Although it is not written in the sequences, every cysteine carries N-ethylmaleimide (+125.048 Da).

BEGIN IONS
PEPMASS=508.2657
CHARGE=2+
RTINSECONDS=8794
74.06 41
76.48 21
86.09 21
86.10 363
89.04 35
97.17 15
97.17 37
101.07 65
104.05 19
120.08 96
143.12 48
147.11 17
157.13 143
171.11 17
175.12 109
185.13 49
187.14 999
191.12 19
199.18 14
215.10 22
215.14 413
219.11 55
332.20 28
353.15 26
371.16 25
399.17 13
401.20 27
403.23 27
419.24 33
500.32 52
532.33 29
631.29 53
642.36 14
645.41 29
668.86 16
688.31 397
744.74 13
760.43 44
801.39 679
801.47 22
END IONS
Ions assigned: 175.12 [y1+ +R]; 403.23 [y3+ +LD]; 631.29 [y4+ +C]; 688.31 [y5+ +G]; 801.39 [y6+ +L]; 401.20 [y6++]; 215.14 [b2+ +TL]; 74.06 [a1+]; 187.14 [a2+]; 143.12 [internal LG-CO]; 171.11 [internal LG]; 399.17 [internal LGC]; 86.10 [L/I immonium]
Rank 1: TLLGCLDR (95%)
Precursor mass error: +0.0 ppm
Bond coverage: 5 of 7
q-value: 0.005
Protein: E3 SUMO-protein ligase RanBP2 (Nup358, A0A0B4K7J2)
Position in protein: 384-391
Residues the ladder does not order: T1-L2, L6-D7

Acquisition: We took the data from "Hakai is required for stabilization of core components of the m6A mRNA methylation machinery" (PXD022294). Taxon: Drosophila melanogaster. Conditions of this sample: strain: S2R+; material: cells; genotype: control knockdown (lacZ dsRNA). The peptides come from proteins digested with trypsin. Recorded with HCD fragmentation (instrument: Q Exactive Plus).